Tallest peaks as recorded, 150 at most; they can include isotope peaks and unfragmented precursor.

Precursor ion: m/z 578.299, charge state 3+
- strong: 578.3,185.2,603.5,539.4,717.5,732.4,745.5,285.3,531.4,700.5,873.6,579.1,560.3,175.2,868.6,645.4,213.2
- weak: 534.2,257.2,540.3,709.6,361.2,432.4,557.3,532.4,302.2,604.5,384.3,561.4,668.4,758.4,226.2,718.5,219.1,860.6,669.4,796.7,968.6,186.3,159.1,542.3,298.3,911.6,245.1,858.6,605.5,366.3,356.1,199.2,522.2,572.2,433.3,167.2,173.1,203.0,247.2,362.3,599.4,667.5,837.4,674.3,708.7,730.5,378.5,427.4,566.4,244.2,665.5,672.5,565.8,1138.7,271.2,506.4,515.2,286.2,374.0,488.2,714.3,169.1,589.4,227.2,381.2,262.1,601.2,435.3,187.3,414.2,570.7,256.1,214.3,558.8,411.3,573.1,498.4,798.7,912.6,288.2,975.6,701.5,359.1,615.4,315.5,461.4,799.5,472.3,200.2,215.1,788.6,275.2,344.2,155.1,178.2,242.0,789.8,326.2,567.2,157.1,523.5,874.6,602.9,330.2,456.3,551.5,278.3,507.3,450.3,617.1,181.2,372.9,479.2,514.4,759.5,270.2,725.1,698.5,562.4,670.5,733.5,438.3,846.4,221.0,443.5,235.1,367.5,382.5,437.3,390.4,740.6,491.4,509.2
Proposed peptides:
1. HFVFNLDKEPAM(ox)LR (99%)
From protein: MutT/nudix family protein (DR_0550, Q9RWW5)
Protein positions: 211-224
Organism: Deinococcus radiodurans
Fragment assignments:
- 175.2: y1
- 285.3: b2
- 288.2: y2
- 366.3: b3-18
- 384.3: b3
- 435.3: y3
- 506.4: y4
- 531.4: b4
- 603.5: y5
- 604.5: y5 M+1
- 645.4: b5
- 725.1: y12^2+
- 732.4: y6
- 733.5: y6 M+1
- 758.4: b6
- 759.5: b6 M+1
- 798.7: y13^2+
- 860.6: y7
- 873.6: b7
- 874.6: b7 M+1
- 975.6: y8

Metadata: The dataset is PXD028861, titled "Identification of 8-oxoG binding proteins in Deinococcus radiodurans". The sample was prepared from Deinococcus radiodurans R1 = ATCC 13939 = DSM 20539. Sample conditions: strain: R1 (ATCC 13939); material: whole-cell lysate; genotype: wild type; treatment: 8-oxoG-modified RNA bait; medium: TGY; time: harvested at OD600 0.8; extract: RNA affinity pull-down eluate. Digestion was done with trypsin. These are HCD spectra. Fragments were measured at unit resolution, so match them within 0.5 m/z.